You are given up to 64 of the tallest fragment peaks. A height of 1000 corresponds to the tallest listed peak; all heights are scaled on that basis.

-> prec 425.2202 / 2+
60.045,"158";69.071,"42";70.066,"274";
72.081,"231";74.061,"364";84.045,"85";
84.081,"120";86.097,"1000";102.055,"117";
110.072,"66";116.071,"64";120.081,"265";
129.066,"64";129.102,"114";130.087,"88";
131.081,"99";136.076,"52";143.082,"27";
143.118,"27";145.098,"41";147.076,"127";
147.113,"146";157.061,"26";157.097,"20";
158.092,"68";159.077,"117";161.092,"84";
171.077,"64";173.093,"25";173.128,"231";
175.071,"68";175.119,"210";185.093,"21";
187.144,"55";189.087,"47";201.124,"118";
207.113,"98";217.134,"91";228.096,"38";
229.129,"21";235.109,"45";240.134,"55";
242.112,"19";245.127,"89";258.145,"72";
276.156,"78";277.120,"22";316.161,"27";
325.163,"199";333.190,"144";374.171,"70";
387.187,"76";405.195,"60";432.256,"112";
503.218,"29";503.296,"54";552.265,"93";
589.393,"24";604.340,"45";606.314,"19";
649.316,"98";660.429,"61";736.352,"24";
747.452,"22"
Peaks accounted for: 147.113 (y1) | 276.156 (y2) | 405.195 (y3) | 552.265 (y4) | 649.316 (y5) | 325.163 (y5 2+) | 736.352 (y6) | 201.124 (b2) | 129.102 (y1-H2O) | 130.087 (y1-NH3) | 258.145 (y2-H2O) | 387.187 (y3-H2O) | 316.161 (y5-H2O 2+) | 173.128 (a2) | 157.097 (int. SP-CO) | 185.093 (int. SP) | 217.134 (int. PF-CO) | 245.127 (int. PF) | 277.120 (int. FE) | 374.171 (int. PFE) | 60.045 (Imm-S) | 70.066 (Imm-P) | 84.045 (Imm-E-H2O) | 84.081 (Imm-K-NH3) | 86.097 (Imm-L/I) | 102.055 (Imm-E) | 120.081 (Imm-F)
Best hit: ISPFEEK (99%)
Intensity explained: 58%; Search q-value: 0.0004; Protein match: Malate dehydrogenase, mitochondrial (MDH2, K0J107); Protein positions: 308-314

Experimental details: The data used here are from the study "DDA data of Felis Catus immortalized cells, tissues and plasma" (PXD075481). Organism of origin: Felis catus. Recorded for this sample: material: brain tissue; health: healthy. Protein digestion was performed with trypsin. Mass spectrometer: Q Exactive HF. Fragmentation method: HCD.